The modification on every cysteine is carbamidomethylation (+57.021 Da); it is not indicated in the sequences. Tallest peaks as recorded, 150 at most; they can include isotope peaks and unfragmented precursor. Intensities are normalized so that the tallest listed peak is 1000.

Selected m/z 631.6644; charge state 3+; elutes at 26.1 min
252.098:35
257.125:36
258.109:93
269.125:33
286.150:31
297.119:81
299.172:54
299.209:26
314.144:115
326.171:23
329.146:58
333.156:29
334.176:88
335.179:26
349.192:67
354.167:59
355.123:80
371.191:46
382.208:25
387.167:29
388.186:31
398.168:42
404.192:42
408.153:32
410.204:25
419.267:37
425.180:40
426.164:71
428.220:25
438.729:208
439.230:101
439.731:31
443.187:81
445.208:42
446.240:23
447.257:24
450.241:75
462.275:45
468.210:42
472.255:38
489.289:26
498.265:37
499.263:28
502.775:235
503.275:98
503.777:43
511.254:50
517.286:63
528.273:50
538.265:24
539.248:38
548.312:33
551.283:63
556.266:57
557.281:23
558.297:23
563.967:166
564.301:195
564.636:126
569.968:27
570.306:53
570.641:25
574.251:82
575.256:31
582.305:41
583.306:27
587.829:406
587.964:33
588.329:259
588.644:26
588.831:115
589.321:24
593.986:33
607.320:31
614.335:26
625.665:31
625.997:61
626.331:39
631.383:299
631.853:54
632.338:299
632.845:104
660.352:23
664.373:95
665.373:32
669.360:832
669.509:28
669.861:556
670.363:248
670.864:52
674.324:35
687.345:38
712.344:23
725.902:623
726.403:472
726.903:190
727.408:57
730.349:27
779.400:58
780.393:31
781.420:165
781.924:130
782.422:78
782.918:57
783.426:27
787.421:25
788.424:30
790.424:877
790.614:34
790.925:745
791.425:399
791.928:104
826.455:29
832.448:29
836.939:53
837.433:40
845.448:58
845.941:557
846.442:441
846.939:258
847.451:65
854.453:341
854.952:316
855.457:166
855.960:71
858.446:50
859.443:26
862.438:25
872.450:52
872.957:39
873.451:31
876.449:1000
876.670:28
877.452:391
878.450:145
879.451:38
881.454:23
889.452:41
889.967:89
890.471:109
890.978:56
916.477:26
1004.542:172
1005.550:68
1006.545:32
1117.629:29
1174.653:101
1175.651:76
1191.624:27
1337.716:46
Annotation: 349.192 is y3 +MAK, 450.241 is y4 +T, 551.283 is y5 +T, 664.373 is y6 +L, 779.400 is y7 +D, 876.449 is y8 +P, 438.729 is y8 2+, 1004.542 is y9 +K, 502.775 is y9 2+, 1117.629 is y10 +L, 1174.653 is y11 +G, 587.829 is y11 2+, 1337.716 is y12 +Y, 669.360 is y12 2+, 725.902 is y13 2+ +L, 790.424 is y14 2+ +E, 854.453 is y15 2+ +Q, 569.968 is y15 3+, 889.967 is y16 2+ +A, 314.144 is b4, 443.187 is b5 +E, 556.266 is b6 +L, 889.452 is b9 +YGL, 858.446 is y8-H2O, 660.352 is y12-H2O 2+, 781.420 is y14-H2O 2+, 845.448 is y15-H2O 2+, 845.941 is y15-NH3 2+, 881.454 is y16-NH3 2+, 297.119 is b4-NH3, 425.180 is b5-H2O, 426.164 is b5-NH3, 538.265 is b6-H2O, 539.248 is b6-NH3, 286.150 is a4, 625.665 is precursor-H2O 3+, 625.997 is precursor-NH3 3+, 257.125 is int(GAQ), 258.109 is int(QE), 299.209 is int(GLK), 326.171 is int(PDL), 329.146 is int(AQE), 334.176 is int(LYG), 371.191 is int(QEL), 447.257 is int(LYGL), 335.179 is int(LYG) isotope, 439.230 is y8 2+ isotope, 439.731 is y8 2+ 2nd isotope, 503.275 is y9 2+ isotope, 503.777 is y9 2+ 2nd isotope, 570.306 is y15 3+ isotope, 570.641 is y15 3+ 2nd isotope, 588.329 is y11 2+ isotope, 588.831 is y11 2+ 2nd isotope, 626.331 is precursor-NH3 3+ isotope, 665.373 is y6 isotope, 669.861 is y12 2+ isotope, 670.363 is y12 2+ 2nd isotope, 670.864 is y12 2+ 3rd isotope, 726.403 is y13 2+ isotope, 726.903 is y13 2+ 2nd isotope, 727.408 is y13 2+ 3rd isotope, 781.924 is y14-H2O 2+ isotope, 782.422 is y14-H2O 2+ 2nd isotope, 782.918 is y14-H2O 2+ 3rd isotope, 790.925 is y14 2+ isotope, 791.425 is y14 2+ 2nd isotope, 791.928 is y14 2+ 3rd isotope, 846.442 is y15-NH3 2+ isotope, 846.939 is y15-NH3 2+ 2nd isotope, 854.952 is y15 2+ isotope, 855.457 is y15 2+ 2nd isotope, 855.960 is y15 2+ 3rd isotope, 859.443 is y8-H2O isotope, 877.452 is y8 isotope, 878.450 is y8 2nd isotope, 879.451 is y8 3rd isotope, 890.471 is y16 2+ isotope, 890.978 is y16 2+ 2nd isotope, 1005.550 is y9 isotope, 1006.545 is y9 2nd isotope, 1175.651 is y11 isotope
Possible peptides:
1) GGAQELYGLKPDLTTMAK | 0.99
Modifications: none; Theoretical neutral mass: 1891.9713 Da; Share of listed intensity explained: 80%; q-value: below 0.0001

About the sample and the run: Sample origin: Myxococcus xanthus DK 1622. The protease used was trypsin. Instrument and fragmentation method: Orbitrap Exploris 480, HCD.